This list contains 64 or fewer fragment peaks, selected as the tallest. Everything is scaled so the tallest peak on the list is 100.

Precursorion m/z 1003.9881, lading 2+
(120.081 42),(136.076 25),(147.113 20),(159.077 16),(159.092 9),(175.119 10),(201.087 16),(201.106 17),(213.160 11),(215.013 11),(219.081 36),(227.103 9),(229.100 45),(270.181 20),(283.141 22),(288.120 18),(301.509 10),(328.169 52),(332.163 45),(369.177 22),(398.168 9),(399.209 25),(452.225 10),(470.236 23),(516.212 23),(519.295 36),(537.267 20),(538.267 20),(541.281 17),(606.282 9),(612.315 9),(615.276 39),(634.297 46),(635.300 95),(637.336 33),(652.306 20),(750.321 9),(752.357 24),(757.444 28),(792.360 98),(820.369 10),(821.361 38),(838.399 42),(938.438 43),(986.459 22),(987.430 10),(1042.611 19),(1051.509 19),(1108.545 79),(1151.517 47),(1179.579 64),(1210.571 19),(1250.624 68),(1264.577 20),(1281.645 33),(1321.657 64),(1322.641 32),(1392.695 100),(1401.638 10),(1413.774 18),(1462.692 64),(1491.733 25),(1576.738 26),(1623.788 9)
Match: SMLVNPTLFPDPQDYNR
Confidence in the match: firm, 99%
Calculated mass: 2005.9568 Da; Matched intensity: 25%; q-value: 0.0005; Protein match: Transmembrane protein 70, mitochondrial (TMEM70, Q5ZLJ4); Protein's organism: Gallus gallus; Neutral mass: 2005.962 Da; Order not fixed by the main ion series: S1-M2, P6-T7, F9-D11, P12-D14, Y15-N16
Peak annotations: 175.119: y(1)+ | 452.225: y(3)+ | 792.360: y(6)+ | 1151.517: y(9)+ | 1264.577: y(10)+ | 1462.692: y(12)+ | 1576.738: y(13)+ | 838.399: y(14)++ | 219.081: b(2)+ | 332.163: b(3)+ | 987.430: y(8)-NH3+ | 120.081: immonium F | 136.076: immonium Y

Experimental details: The enzyme used for digestion was trypsin. Instrument = Q Exactive; fragmentation = HCD.